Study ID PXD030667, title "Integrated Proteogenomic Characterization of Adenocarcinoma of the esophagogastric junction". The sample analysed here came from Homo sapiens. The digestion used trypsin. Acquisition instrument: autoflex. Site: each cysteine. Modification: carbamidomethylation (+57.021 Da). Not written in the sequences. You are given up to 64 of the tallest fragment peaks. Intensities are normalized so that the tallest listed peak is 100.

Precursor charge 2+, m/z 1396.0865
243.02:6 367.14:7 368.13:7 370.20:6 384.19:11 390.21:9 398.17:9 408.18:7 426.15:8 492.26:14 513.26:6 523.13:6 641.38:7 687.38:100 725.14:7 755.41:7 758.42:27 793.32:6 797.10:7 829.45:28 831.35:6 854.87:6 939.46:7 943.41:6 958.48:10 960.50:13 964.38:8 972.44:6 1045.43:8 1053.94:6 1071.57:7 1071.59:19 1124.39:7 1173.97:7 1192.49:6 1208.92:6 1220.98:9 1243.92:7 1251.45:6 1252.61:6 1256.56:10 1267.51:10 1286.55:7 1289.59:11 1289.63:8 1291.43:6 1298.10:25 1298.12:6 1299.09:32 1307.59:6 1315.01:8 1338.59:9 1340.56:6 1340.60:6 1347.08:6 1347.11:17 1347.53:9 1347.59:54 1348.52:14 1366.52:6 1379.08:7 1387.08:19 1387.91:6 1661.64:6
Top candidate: IQQGEEEEKES[Phospho]S[Phospho]GEIEAAPVTGTGR [fairly confident, 90%]
Mass error: -1.8 ppm | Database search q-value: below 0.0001 | Source protein: HEAT repeat-containing protein 6 (HEATR6, Q6AI08) | Location: 326-350 | Species: Homo sapiens | Measured neutral mass: 2790.158 Da
Annotated peaks:
243.02 6 none
367.14 7 none
368.13 7 none
370.20 6 b3
384.19 11 none
390.21 9 y4
398.17 9 none
408.18 7 none
426.15 8 none
492.26 14 none
513.26 6 int. PVTGTG
523.13 6 none
641.38 7 none
687.38 100 y7
725.14 7 none
755.41 7 none
758.42 27 y8
793.32 6 none
797.10 7 none
829.45 28 y9
831.35 6 none
854.87 6 none
939.46 7 none
943.41 6 b8
958.48 10 y10
960.50 13 none
964.38 8 none
972.44 6 none
1045.43 8 y19-NH3^2
1053.94 6 y19^2
1071.57 7 none
1071.59 19 y11
1124.39 7 none
1173.97 7 y21-H2O^2
1192.49 6 b21-H2O^2
1208.92 6 none
1220.98 9 b22-H2O^2
1243.92 7 none
1251.45 6 none
1252.61 6 none
1256.56 10 none
1267.51 10 none
1286.55 7 none
1289.59 11 none
1289.63 8 none
1291.43 6 none
1298.10 25 none
1298.12 6 none
1299.09 32 none
1307.59 6 none
1315.01 8 none
1338.59 9 none
1340.56 6 none
1340.60 6 none
1347.08 6 none
1347.11 17 prec-H3PO4^2
1347.53 9 none
1347.59 54 none
1348.52 14 none
1366.52 6 none
1379.08 7 none
1387.08 19 prec-H2O^2
1387.91 6 none
1661.64 6 none